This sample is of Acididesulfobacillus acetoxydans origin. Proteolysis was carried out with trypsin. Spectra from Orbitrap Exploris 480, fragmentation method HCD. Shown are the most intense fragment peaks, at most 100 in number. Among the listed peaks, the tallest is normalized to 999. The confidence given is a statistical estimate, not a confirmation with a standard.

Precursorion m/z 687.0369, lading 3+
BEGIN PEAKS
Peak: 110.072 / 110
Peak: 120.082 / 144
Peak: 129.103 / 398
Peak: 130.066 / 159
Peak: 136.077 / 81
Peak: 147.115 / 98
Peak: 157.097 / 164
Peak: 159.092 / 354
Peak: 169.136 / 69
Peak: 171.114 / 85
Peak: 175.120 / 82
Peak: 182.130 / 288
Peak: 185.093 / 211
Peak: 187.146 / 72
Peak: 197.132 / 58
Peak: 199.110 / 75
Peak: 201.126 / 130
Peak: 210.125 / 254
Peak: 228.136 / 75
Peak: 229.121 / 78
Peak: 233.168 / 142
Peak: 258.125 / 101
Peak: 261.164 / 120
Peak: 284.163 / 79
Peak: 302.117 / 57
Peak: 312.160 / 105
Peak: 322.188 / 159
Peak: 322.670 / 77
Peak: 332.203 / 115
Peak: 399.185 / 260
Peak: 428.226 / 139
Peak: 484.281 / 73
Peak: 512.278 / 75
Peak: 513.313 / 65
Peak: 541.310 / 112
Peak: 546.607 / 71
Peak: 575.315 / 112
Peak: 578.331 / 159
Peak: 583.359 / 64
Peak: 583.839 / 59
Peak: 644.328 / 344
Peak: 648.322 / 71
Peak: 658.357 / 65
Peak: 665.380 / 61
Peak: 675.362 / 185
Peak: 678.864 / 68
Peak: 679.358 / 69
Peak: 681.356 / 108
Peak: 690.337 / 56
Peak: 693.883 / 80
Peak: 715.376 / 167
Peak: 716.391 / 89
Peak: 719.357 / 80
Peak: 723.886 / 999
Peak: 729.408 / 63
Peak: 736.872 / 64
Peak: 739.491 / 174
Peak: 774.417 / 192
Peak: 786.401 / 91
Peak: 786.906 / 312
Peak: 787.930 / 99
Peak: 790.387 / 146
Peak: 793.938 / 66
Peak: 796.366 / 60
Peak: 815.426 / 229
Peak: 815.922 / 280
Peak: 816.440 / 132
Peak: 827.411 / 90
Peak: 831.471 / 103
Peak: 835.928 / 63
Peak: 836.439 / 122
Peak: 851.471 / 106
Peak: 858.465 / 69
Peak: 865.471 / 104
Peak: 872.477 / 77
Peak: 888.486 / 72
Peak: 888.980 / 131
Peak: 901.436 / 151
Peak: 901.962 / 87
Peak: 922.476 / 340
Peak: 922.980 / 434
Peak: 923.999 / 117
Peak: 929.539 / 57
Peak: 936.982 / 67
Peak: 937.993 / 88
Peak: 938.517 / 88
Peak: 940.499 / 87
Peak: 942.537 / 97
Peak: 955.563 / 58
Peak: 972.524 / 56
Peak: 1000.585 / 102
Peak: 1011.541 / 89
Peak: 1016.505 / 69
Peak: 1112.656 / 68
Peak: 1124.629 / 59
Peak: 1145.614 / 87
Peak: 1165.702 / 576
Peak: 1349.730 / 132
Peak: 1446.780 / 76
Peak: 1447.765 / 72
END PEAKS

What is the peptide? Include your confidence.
{"SPVDITPPQLALHDLGEEK": "very strong, 99%"}

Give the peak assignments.
110.072 H immonium, 129.103 y1-H2O, 130.066 y2-NH3²⁺, 147.115 y1, 157.097 a2, 185.093 b2, 284.163 b3, 312.160 internal PVD, 399.185 b4, 484.281 a5, 512.278 b5, 575.315 y5, 675.362 y12²⁺, 681.356 p-NH3³⁺, 690.337 y6, 715.376 y13-NH3²⁺, 723.886 y13²⁺, 774.417 y14²⁺, 827.411 y7, 888.486 y16²⁺, 922.476 y8-H2O, 937.993 y17²⁺, 940.499 y8, 1349.730 y12, 1446.780 y13

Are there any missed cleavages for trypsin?
No, none.